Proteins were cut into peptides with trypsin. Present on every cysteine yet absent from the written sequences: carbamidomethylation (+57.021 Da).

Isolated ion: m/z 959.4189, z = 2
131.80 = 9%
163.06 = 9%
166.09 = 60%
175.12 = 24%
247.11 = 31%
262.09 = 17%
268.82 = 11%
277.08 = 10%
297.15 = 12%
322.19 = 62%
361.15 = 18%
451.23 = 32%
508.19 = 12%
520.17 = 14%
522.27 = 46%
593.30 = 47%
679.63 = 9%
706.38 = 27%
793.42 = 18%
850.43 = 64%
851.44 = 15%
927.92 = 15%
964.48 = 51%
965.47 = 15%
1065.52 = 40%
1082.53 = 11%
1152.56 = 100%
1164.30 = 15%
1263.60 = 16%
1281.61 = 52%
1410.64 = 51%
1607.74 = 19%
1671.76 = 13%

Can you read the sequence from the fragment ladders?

The neutral mass is 1916.823 Da for the 2+ precursor at m/z 959.4189.

Take water plus a proton (19.018) as the start and read the y series from the C-terminus:
y1 175.12: +156.10 = R
y2 322.19: +147.07 = F
y3 451.23: +129.04 = E
y4 522.27: +71.04 = A
y5 593.30: +71.03 = A
y6 706.38: +113.08 = L/I
y7 793.42: +87.04 = S
y8 850.43: +57.01 = G
y9 964.48: +114.05 = N
y10 1065.52: +101.04 = T
y11 1152.56: +87.04 = S
y12 1281.61: +129.05 = E
y13 1410.64: +129.03 = E
From the last y ion to the whole peptide (MH+): 507.19 = a stretch that the mass alone does not identify

b series, N-terminal residue first, counted from a proton (1.007):
b2 247.11: +246.10 = perhaps M(+15.99) + V (order unknown)
b3 361.15: +114.04 = N
b4 508.19: +147.04 = M(+15.99)

From these steps alone: [246.10]NM(ox)EESTNGSLAAEFR. L stands for leucine or isoleucine, which have the same mass.

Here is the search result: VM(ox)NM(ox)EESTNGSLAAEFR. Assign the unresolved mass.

VM(ox) accounts for the 246.10 gap (calc. 246.104).
Its calculated mass is 1916.824 Da, and the precursor gives 1916.823.

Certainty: confident, 99%
Fragment ions: {"y1": 175.12, "y2": 322.19, "y3": 451.23, "y4": 522.27, "y5": 593.30, "y6": 706.38, "y7": 793.42, "y8": 850.43, "y9": 964.48, "y10": 1065.52, "y11": 1152.56, "y12": 1281.61, "y13": 1410.64, "b2": 247.11, "b3": 361.15, "b4": 508.19, "y12-H2O": 1263.60, "b3-CH4SO": 297.15, "M(ox)N internal": 262.09, "M(ox)E internal": 277.08, "NM(ox)EE internal": 520.17}